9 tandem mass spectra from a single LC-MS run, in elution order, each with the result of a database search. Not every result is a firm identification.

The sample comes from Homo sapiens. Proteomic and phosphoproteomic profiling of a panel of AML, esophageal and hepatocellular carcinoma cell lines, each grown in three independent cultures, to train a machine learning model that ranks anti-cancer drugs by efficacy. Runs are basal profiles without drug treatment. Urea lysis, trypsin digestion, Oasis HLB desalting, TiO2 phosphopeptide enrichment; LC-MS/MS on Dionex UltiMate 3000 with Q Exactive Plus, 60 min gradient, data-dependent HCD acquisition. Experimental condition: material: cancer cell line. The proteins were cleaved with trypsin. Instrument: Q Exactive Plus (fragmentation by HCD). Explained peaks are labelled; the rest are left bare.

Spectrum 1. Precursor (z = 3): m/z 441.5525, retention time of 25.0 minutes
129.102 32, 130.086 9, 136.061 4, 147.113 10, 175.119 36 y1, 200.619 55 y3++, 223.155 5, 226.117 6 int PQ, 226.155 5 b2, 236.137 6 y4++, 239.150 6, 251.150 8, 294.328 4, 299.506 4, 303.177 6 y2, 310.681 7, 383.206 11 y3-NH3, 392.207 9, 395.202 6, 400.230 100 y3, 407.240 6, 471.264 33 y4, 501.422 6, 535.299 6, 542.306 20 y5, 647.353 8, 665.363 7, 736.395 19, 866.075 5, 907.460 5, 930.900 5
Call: KPLTSS[Phospho]SAAPQR
Posterior probability: 35%
Close rivals: KPLTS[Phospho]SSAAPQR (prob. 25%); KPLTSSS[Phospho]AAPQR (prob. 25%); KPLT[Phospho]SSSAAPQR (prob. 10%)
Observed mass: 1321.636 Da

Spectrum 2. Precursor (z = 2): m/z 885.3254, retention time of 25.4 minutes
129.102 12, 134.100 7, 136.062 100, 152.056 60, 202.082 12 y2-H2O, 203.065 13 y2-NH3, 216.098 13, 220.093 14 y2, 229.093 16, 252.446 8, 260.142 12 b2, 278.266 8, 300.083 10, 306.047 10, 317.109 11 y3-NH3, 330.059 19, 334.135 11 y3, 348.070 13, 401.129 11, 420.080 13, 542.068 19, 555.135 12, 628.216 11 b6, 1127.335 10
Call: KMS[Phospho]GGSTM[Oxidation]SSGGGNTNNS
Posterior probability: 30%
Close rivals: KMSGGS[Phospho]TM[Oxidation]SSGGGNTNNS (prob. 15%); KMSGGSTM[Oxidation]S[Phospho]SGGGNTNNS (prob. 5%); KMSGGSTM[Oxidation]SS[Phospho]GGGNTNNS (prob. 5%)
Observed mass: 1768.636 Da

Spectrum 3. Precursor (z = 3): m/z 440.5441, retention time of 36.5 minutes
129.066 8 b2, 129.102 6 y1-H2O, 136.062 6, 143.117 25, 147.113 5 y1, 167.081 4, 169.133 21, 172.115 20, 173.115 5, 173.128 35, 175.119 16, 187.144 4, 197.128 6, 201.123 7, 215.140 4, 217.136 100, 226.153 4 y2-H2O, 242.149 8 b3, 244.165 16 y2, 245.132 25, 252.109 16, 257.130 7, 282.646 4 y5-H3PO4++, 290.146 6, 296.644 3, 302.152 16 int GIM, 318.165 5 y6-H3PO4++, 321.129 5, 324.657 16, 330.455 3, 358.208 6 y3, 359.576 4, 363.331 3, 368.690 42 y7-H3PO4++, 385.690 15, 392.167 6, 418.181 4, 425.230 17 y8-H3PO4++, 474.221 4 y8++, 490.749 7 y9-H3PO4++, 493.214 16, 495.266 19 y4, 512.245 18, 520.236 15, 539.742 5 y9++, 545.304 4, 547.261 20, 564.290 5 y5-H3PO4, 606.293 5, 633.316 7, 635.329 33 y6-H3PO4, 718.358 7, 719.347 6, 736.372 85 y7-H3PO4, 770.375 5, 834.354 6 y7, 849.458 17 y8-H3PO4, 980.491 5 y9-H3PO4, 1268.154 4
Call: AGIMITAS[Phospho]HNPK
Posterior probability: 99%
Formula: C53H91N16O19PS
Theoretical neutral mass: 1318.6105 Da
Matched intensity: 41%
Observed mass: 1318.610 Da
Cleavage: one end was not made by the enzyme

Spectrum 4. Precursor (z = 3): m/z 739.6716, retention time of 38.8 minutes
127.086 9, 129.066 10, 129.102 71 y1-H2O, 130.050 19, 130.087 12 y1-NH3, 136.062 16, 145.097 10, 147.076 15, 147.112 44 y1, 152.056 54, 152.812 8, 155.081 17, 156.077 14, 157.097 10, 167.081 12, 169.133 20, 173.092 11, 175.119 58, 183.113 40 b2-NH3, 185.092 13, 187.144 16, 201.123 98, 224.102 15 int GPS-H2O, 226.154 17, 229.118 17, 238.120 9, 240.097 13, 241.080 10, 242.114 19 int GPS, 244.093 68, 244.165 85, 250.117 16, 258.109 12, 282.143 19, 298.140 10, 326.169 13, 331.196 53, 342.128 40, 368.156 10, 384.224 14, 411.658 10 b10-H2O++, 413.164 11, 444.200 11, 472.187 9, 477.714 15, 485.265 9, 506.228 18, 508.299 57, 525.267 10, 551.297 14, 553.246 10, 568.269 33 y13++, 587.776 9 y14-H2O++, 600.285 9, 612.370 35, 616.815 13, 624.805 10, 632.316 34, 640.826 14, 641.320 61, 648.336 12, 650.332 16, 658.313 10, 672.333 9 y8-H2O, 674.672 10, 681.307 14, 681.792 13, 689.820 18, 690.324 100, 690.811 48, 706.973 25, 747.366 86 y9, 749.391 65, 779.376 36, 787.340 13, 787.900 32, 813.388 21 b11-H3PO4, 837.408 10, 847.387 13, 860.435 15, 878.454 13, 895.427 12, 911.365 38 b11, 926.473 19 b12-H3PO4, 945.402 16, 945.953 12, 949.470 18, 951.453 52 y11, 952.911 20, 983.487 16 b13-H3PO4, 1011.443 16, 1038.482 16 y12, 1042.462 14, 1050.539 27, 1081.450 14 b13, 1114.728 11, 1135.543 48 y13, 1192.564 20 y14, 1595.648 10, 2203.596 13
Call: KASGS[Phospho]GGGSAALGPSGFGPSGGSGTK picked at isotope +1
Posterior probability: 40%
Close rivals: KAS[Phospho]GSGGGSAALGPSGFGPSGGSGTK picked at isotope +1 (prob. 35%); KASGSGGGS[Phospho]AALGPSGFGPSGGSGTK picked at isotope +1 (prob. 20%)
Observed mass: 2215.993 Da (M+1 peak)

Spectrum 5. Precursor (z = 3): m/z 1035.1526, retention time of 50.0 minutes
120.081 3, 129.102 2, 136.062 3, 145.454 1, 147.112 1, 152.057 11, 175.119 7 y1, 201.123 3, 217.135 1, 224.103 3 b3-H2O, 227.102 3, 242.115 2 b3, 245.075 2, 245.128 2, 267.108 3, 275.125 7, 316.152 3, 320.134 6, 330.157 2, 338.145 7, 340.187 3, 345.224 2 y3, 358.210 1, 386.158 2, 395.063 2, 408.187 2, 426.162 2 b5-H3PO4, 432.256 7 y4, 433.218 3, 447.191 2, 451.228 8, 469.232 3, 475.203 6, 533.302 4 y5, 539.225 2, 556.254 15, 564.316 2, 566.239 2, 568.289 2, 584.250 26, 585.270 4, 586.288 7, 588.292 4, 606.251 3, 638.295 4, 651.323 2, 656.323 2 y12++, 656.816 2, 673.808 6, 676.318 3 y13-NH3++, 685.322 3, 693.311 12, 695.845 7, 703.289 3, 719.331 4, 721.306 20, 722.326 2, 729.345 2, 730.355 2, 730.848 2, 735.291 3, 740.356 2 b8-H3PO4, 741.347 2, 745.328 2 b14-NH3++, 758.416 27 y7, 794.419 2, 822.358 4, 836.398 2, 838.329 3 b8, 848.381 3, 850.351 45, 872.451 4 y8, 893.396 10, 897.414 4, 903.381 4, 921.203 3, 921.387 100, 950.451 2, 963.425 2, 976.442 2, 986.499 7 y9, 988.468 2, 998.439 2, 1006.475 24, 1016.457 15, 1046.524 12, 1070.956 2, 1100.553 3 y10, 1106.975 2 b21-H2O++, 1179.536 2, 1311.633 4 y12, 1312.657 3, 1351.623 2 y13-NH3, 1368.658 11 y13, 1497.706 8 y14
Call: SPGS[Phospho]N[Deamidated]SKVPEIEVTVEGPNNNNPQTSAVR picked at isotope +1
Posterior probability: 90%
Formula: C125H205N38O52P
Theoretical neutral mass: 3101.4303 Da
Matched intensity: 18%
Observed mass: 3102.436 Da (M+1 peak)

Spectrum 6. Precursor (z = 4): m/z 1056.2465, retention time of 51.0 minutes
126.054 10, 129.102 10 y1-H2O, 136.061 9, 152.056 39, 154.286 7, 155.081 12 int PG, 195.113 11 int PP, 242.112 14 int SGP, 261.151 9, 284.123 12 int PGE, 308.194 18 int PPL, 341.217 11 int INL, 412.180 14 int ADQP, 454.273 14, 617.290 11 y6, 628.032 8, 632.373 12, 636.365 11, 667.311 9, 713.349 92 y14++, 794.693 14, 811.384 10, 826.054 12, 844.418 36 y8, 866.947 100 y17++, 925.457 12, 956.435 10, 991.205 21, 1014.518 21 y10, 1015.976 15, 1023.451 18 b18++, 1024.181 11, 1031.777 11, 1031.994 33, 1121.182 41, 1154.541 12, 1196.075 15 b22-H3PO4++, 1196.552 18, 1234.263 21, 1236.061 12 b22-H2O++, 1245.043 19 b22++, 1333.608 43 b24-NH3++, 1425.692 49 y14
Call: KNSQQDLNT[Phospho]PDTRPAGLEEADQPPLPGEQGINLDNSGPK picked at isotope +1
Posterior probability: 35%
Close rivals: KNS[Phospho]QQDLNTPDTRPAGLEEADQPPLPGEQGINLDNSGPK picked at isotope +1 (prob. 15%)
Observed mass: 4220.957 Da (M+1 peak)

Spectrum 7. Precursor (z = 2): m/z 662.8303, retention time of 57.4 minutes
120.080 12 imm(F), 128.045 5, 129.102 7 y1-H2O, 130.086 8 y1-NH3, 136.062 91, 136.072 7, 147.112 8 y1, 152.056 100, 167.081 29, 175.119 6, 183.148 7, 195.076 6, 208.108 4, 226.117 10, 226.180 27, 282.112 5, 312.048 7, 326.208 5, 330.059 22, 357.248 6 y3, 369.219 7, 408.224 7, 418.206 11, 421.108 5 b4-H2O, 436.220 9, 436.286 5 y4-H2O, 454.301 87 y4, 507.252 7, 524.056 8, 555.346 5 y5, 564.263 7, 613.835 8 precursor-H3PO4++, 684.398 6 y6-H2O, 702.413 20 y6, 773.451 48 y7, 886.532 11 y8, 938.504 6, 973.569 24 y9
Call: SS[Phospho]PSLAFTPPIK
Posterior probability: 80%
Close rivals: S[Phospho]SPSLAFTPPIK (prob. 20%)
Observed mass: 1323.646 Da

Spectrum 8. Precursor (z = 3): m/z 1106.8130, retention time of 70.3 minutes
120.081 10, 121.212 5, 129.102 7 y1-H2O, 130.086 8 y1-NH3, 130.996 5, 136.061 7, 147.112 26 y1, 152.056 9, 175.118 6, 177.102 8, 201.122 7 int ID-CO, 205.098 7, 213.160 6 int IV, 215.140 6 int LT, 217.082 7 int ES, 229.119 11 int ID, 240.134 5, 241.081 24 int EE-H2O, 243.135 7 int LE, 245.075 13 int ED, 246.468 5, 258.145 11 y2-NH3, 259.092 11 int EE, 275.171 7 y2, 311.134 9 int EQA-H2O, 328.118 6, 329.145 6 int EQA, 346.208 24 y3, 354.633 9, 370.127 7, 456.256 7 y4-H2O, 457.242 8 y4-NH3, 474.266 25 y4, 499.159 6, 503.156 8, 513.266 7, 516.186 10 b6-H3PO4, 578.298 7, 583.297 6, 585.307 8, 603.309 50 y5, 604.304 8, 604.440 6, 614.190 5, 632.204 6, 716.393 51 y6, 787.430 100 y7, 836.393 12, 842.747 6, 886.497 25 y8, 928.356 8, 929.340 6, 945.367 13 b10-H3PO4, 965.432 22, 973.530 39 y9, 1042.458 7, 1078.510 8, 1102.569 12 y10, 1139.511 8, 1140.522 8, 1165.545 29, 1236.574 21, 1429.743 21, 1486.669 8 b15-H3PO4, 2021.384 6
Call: GSNS[Phospho]GMDSNIDLTIVEDEEEESVALEQAQK picked at isotope +1
Posterior probability: 45%
Close rivals: GS[Phospho]NSGMDSNIDLTIVEDEEEESVALEQAQK picked at isotope +1 (prob. 30%); GSNSGMDS[Phospho]NIDLTIVEDEEEESVALEQAQK picked at isotope +1 (prob. 15%)
Observed mass: 3317.417 Da (M+1 peak)

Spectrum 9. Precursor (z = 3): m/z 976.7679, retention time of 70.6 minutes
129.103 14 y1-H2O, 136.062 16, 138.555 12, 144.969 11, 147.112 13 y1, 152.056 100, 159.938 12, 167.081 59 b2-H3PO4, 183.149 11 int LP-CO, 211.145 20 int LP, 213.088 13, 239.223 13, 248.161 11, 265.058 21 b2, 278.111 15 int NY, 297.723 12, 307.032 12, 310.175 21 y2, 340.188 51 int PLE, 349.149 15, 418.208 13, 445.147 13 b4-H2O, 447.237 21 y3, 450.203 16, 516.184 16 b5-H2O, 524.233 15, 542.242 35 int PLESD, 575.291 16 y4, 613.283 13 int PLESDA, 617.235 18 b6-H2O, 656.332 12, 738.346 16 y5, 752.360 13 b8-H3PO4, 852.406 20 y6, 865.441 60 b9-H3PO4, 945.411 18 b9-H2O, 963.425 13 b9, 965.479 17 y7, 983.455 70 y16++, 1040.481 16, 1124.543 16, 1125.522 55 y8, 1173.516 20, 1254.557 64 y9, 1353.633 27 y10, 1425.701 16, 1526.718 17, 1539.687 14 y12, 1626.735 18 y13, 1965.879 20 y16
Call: PS[Phospho]PTATSQLPLESDAVEC[Carbamidomethyl]LNYQHYK
Posterior probability: 90%
Formula: C124H191N32O46PS
Theoretical neutral mass: 2927.3049 Da
Matched intensity: 68%
Observed mass: 2927.282 Da
Cleavage: one end was not made by the enzyme